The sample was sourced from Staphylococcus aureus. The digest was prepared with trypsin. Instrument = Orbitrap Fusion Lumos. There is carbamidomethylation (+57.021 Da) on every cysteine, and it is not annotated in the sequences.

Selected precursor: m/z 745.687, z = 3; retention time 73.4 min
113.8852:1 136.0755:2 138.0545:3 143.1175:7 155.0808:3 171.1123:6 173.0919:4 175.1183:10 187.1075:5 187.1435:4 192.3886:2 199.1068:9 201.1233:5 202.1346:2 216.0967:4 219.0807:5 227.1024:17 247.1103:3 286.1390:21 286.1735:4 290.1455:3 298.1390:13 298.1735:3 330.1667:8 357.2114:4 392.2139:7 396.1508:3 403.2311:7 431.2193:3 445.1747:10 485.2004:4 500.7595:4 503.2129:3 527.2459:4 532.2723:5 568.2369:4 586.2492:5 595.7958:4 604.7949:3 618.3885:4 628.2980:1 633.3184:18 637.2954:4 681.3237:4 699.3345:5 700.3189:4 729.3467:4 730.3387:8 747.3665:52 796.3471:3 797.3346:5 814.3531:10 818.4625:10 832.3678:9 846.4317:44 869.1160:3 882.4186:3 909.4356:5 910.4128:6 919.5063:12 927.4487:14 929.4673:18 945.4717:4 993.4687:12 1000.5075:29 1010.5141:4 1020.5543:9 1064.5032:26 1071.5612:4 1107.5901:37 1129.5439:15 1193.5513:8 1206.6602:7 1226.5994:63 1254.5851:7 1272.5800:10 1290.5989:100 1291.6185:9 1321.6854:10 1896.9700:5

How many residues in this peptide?
The peptide has 20 residues.

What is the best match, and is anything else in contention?
1. ATDNTTIDIPEAM(ox)VNTELDR (99%)

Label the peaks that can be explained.
155.0808 [b2-H2O+]; 173.0919 [b2+]; 175.1183 [y1+]; 199.1068 [int. PE-CO]; 216.0967 [int. NT]; 219.0807 [int. AM(ox)]; 227.1024 [int. PE]; 247.1103 [int. M(ox)V]; 290.1455 [y2+]; 298.1390 [int. PEA]; 330.1667 [int. TID]; 403.2311 [y3+]; 445.1747 [int. PEAM(ox)]; 485.2004 [b5-H2O+]; 503.2129 [b5+]; 532.2723 [y4+]; 586.2492 [b6-H2O+]; 633.3184 [y5+]; 637.2954 [y11-NH3++]; 699.3345 [b7-H2O+]; 700.3189 [b7-NH3+]; 729.3467 [y6-H2O+]; 730.3387 [y6-NH3+]; 747.3665 [y6+]; 814.3531 [b8-H2O+]; 832.3678 [b8+]; 846.4317 [y7+]; 927.4487 [b9-H2O+]; 929.4673 [y8-CH4SO+]; 993.4687 [y8+]; 1000.5075 [y9-CH4SO+]; 1064.5032 [y9+]; 1129.5439 [y10-CH4SO+]; 1193.5513 [y10+]; 1226.5994 [y11-CH4SO+]; 1272.5800 [y11-H2O+]; 1290.5989 [y11+]

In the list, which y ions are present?
y1, y2, y3, y4, y5, y6, y7, y8, y9, y10 and y11.

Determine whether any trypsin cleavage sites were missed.
No, none.